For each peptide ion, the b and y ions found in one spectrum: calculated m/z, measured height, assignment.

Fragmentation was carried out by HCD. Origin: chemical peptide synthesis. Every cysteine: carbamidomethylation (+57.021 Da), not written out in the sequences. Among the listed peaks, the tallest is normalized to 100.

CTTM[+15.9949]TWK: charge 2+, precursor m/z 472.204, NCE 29
147.1128,77.0 "y1" | 262.0856,34.0 "b2"
333.1921,23.0 "y2" | 341.6651,5.0 "y5 2+"
363.1333,5.0 "b3" | 434.2398,25.0 "y3"
581.2752,25.0 "y4" | 682.3229,100.0 "y5"
783.3705,36.0 "y6"

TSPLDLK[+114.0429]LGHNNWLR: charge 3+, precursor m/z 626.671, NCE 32
175.1190,23.2 "y1" | 189.0870,30.4 "b2"
288.2030,8.7 "y2" | 420.2172,10.1 "y6 2+"
448.7279,5.8 "y7 2+" | 474.2823,7.2 "y3"
505.2700,7.2 "y8 2+" | 588.3253,8.7 "y4"
626.3389,56.5 "y9 2+" | 627.3348,11.6 "b6"
682.8809,40.6 "y10 2+" | 702.3682,31.9 "y5"
740.3944,100.0 "y11 2+" | 796.9364,69.6 "y12 2+"
839.4271,14.5 "y6" | 845.4628,88.4 "y13 2+"
896.4485,56.5 "y7" | 1009.5327,46.4 "y8"
1251.6705,8.7 "y9" | 1479.7815,5.8 "y11"

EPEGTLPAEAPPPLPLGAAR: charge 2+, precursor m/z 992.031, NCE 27
175.1190,1.0 "y1" | 227.1026,2.0 "b2"
246.1561,1.0 "y2" | 374.2146,2.0 "y4"
494.8005,10.0 "y10 2+" | 514.2144,6.0 "b5"
584.3515,11.0 "y6" | 627.2985,25.0 "b6"
678.8853,15.0 "y14 2+" | 735.4274,6.0 "y15 2+"
794.4883,3.0 "y8" | 795.3883,2.0 "b8"
891.5411,13.0 "y9" | 924.4309,4.0 "b9"
927.5096,1.0 "y19 2+" | 988.5938,100.0 "y10"
995.4680,14.0 "b10" | 1059.6310,23.0 "y11"
1092.5208,1.0 "b11" | 1188.6736,9.0 "y12"
1259.7107,5.0 "y13" | 1356.7634,91.0 "y14"
1469.8475,5.0 "y15" | 1627.9166,1.0 "y17"

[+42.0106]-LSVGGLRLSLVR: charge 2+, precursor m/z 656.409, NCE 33
175.1190,100.0 "y1" | 243.1339,38.0 "b2"
274.1874,5.0 "y2" | 342.2024,9.0 "b3"
372.2480,2.0 "y6 2+" | 387.2714,4.0 "y3"
399.2238,6.0 "b4" | 428.7900,1.0 "y7 2+"
456.2453,3.0 "b5" | 457.3007,3.0 "y8 2+"
463.2769,1.0 "b9 2+" | 474.3035,8.0 "y4"
485.8115,5.0 "y9 2+" | 535.3456,6.0 "y10 2+"
569.3531,1.0 "b11 2+" | 578.8617,7.0 "y11 2+"
587.3875,12.0 "y5" | 725.4304,5.0 "b7"
838.5145,2.0 "b8" | 925.5466,5.0 "b9"
970.6156,4.0 "y9" | 1038.6306,13.0 "b10"
1137.6990,31.0 "b11" | 1156.7161,2.0 "y11"

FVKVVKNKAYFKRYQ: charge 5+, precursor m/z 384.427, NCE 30
147.0764,100.0 "y1" | 449.2507,37.0 "y10 3+"
452.7374,22.0 "y6 2+" | 488.2560,20.0 "y7 2+"
515.2963,58.0 "y12 3+" | 557.9946,46.0 "y13 3+"
594.3358,33.0 "y4" | 609.3250,56.0 "y9 2+"
673.3724,40.0 "y10 2+" | 722.9066,43.0 "y11 2+"
741.4042,44.0 "y5" | 904.4676,31.0 "y6"
975.5047,26.0 "y7"

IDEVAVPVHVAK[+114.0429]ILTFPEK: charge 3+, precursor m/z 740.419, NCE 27
147.1128,3.0 "y1" | 229.1183,38.0 "b2"
358.1609,42.0 "b3" | 373.2082,23.0 "y3"
457.2293,10.0 "b4" | 520.2766,7.0 "y4"
528.2664,9.0 "b5" | 621.3243,8.0 "y5"
627.3348,4.0 "b6" | 698.9010,15.0 "y11 2+"
734.4083,8.0 "y6" | 748.4352,2.0 "y12 2+"
796.9616,100.0 "y13 2+" | 846.4958,36.0 "y14 2+"
847.4924,17.0 "y7" | 882.0143,63.0 "y15 2+"
931.5485,21.0 "y16 2+" | 996.0698,22.0 "y17 2+"
1053.5834,22.0 "y18 2+" | 1089.6302,3.0 "y8"
1160.6674,8.0 "y9" | 1259.7358,4.0 "y10"
1396.7947,2.0 "y11" | 1592.9159,5.0 "y13"

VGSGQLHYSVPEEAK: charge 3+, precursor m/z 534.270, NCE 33
147.1128,44.0 "y1" | 157.0972,27.0 "b2"
218.1499,34.0 "y2" | 244.1292,3.0 "b3"
287.1476,10.0 "y5 2+" | 347.1925,19.0 "y3"
380.1978,2.0 "y7 2+" | 465.2274,2.0 "b9 2+"
530.2589,15.0 "y9 2+" | 573.2878,77.0 "y5"
586.8010,10.0 "y10 2+" | 650.8303,2.0 "y11 2+"
672.3563,6.0 "y6" | 679.3522,16.0 "b7"
692.3306,2.0 "b13 2+" | 722.8570,31.0 "y13 2+"
727.8492,2.0 "b14 2+" | 751.3677,100.0 "y14 2+"
759.3883,18.0 "y7" | 922.4517,21.0 "y8"
929.4476,24.0 "b9" | 1059.5105,14.0 "y9"
1172.5946,2.0 "y10"

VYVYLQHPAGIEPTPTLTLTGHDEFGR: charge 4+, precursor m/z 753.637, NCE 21
263.1390,47.1 "b2" | 362.2074,13.2 "b3"
481.9124,1.5 "y13 3+" | 525.2708,1.5 "b4"
547.9459,5.9 "y15 3+" | 638.3548,2.9 "b5"
685.8588,4.4 "b12 2+" | 703.6919,2.9 "y20 3+"
722.3650,8.8 "y13 2+" | 749.3782,8.8 "y21 3+"
792.0644,7.4 "y22 3+" | 821.4152,20.6 "y15 2+"
829.7591,16.2 "y23 3+" | 878.4464,2.9 "b24 3+"
884.1135,63.2 "y24 3+" | 885.9365,2.9 "y16 2+"
903.4723,1.5 "b7" | 917.1363,100.0 "y25 3+"
970.9893,1.5 "y18 2+" | 971.4908,14.7 "y26 3+"
1055.0342,5.9 "y20 2+"

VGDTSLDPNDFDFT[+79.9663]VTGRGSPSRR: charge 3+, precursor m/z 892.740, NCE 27
157.0972,5.0 "b2" | 175.1190,8.0 "y1"
272.1241,12.0 "b3" | 330.1828,4.0 "y6 2+"
373.1718,12.0 "b4" | 460.2038,7.0 "b5"
536.8021,4.0 "y10 2+" | 573.2878,6.0 "b6"
627.3091,4.0 "y11 2+" | 688.3148,33.0 "b7"
700.8434,12.0 "y12 2+" | 758.3568,4.0 "y13 2+"
831.8911,15.0 "y14 2+" | 994.9523,100.0 "y17 2+"
1052.4658,39.0 "y18 2+" | 1109.0078,14.0 "y19 2+"
1152.5239,18.0 "y20 2+" | 1203.0477,7.0 "y21 2+"
1260.5612,5.0 "y22 2+" | 1289.0719,5.0 "y23 2+"

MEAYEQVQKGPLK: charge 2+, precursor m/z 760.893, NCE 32
147.1128,19.0 "y1" | 260.1969,4.0 "y2"
261.0904,100.0 "b2" | 332.1275,91.0 "b3"
357.2496,14.0 "y3" | 414.2711,55.0 "y4"
449.2794,3.0 "y8 2+" | 495.1908,8.0 "b4"
513.8007,8.0 "y9 2+" | 542.3661,34.0 "y5"
595.3324,22.0 "y10 2+" | 624.2334,6.0 "b5"
630.8510,39.0 "y11 2+" | 670.4246,28.0 "y6"
695.3723,16.0 "y12 2+" | 752.2920,6.0 "b6"
769.4930,35.0 "y7" | 851.3604,5.0 "b7"
897.5516,32.0 "y8" | 979.4189,2.0 "b8"
1026.5942,47.0 "y9" | 1164.5354,4.0 "b10"
1189.6576,25.0 "y10" | 1260.6947,26.0 "y11"
1374.6722,2.0 "b12" | 1389.7373,5.0 "y12"

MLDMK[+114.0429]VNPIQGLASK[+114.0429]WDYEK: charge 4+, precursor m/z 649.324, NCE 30
147.1128,20.0 "y1" | 245.1318,40.0 "b2"
276.1554,11.0 "y2" | 360.1588,32.0 "b3"
416.7064,3.0 "b6 2+" | 439.2187,32.0 "y3"
473.7279,8.0 "b7 2+" | 491.1992,6.0 "b4"
491.7351,7.0 "y6 2+" | 522.2543,11.0 "b8 2+"
535.2511,16.0 "y7 2+" | 550.2825,14.0 "y13 3+"
554.2457,23.0 "y4" | 570.7697,18.0 "y8 2+"
621.3196,3.0 "y15 3+" | 627.3117,7.0 "y9 2+"
642.8256,3.0 "b10 2+" | 655.8224,17.0 "y10 2+"
702.0322,5.0 "y16 3+" | 719.3591,3.0 "b17 3+"
719.8517,28.0 "y11 2+" | 733.3372,15.0 "b5"
740.3250,52.0 "y5" | 745.7124,7.0 "y17 3+"
776.3937,9.0 "y12 2+" | 784.0547,9.0 "y18 3+"
821.7494,6.0 "y19 3+" | 824.9201,100.0 "y13 2+"
832.4056,18.0 "b6" | 881.9416,20.0 "y14 2+"
931.4758,8.0 "y15 2+" | 946.4485,23.0 "b7"
982.4629,17.0 "y6" | 1052.5447,5.0 "y16 2+"
1069.4949,37.0 "y7" | 1140.5320,37.0 "y8"
1253.6161,7.0 "y9" | 1310.6376,22.0 "y10"
1438.6962,12.0 "y11"

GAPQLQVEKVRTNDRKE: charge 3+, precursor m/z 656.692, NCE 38
129.0659,7.0 "b2" | 148.0604,11.0 "y1"
226.1186,59.0 "b3" | 276.1554,3.0 "y2"
432.2565,20.0 "y3" | 467.2613,4.0 "b5"
509.2754,5.0 "y8 2+" | 573.3229,14.0 "y9 2+"
637.8442,13.0 "y10 2+" | 687.3784,27.0 "y11 2+"
751.4077,61.0 "y12 2+" | 762.3741,4.0 "y6"
807.9497,100.0 "y13 2+" | 846.9606,4.0 "b15 2+"
871.9790,50.0 "y14 2+" | 920.5054,25.0 "y15 2+"